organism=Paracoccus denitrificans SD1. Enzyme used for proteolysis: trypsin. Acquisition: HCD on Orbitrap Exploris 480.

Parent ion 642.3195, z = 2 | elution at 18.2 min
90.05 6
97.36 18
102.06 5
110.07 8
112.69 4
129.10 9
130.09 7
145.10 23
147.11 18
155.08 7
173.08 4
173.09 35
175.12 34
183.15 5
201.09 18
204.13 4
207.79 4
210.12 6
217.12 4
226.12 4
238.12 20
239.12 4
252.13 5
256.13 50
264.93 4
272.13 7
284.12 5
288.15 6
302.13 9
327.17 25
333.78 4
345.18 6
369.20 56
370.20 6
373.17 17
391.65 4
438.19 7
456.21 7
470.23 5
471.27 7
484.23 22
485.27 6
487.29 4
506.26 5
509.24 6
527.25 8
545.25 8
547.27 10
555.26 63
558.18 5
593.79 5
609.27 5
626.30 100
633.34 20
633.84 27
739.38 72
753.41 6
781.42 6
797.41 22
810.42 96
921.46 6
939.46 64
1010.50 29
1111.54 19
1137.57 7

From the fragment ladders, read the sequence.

Given a precursor m/z of 642.3195 and a charge of 2+, the neutral mass equals 1282.624 Da.

y ladder, read from the C-terminal end, beginning with water plus a proton (19.018):
y1 175.12: +156.10 = R
y3 369.20: +194.08 = tentatively G + H, order unknown
y4 484.23: +115.03 = D
y5 555.26: +71.03 = A
y6 626.30: +71.04 = A
y7 739.38: +113.08 = L/I
y8 810.42: +71.04 = A
y9 939.46: +129.04 = E
y10 1010.50: +71.04 = A
y11 1111.54: +101.04 = T
Step from the final y ion to the whole peptide (MH+): 172.09 = tentatively A + T, order unknown

b series, N-terminal end first, starting from the mass of a proton (1.007):
b2 173.09: +172.08 = tentatively A + T, order unknown
b4 345.18: +172.09 = tentatively A + T, order unknown
b6 545.25: +200.07 = tentatively A + E, or C + P, order unknown

Sequence with mass gaps: (172.08 Da)TAEALAAD(194.08 Da)R. L is written for L/I.

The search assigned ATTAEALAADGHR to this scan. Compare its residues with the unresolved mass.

172.08: AT, 172.085 by calculation
194.08: GH, 194.080 by calculation
The peptide's calculated mass is 1282.627 Da.

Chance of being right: 99%
Peak identities: 102.06 = imm. E | 110.07 = imm. H | 145.10 = a2 | 155.08 = b2-H2O | 173.09 = b2 | 175.12 = y1 | 201.09 = int AE | 256.13 = b3-H2O | 272.13 = int AEA | 284.12 = int TAE-H2O | 302.13 = int TAE | 327.17 = b4-H2O | 345.18 = b4 | 369.20 = y3 | 370.20 = y7 2+ | 373.17 = int TAEA | 456.21 = b5-H2O | 470.23 = y9 2+ | 484.23 = y4 | 527.25 = b6-H2O | 545.25 = b6 | 547.27 = y11-H2O 2+ | 555.26 = y5 | 609.27 = y6-NH3 | 626.30 = y6 | 739.38 = y7 | 810.42 = y8 | 921.46 = y9-H2O | 939.46 = y9 | 1010.50 = y10 | 1111.54 = y11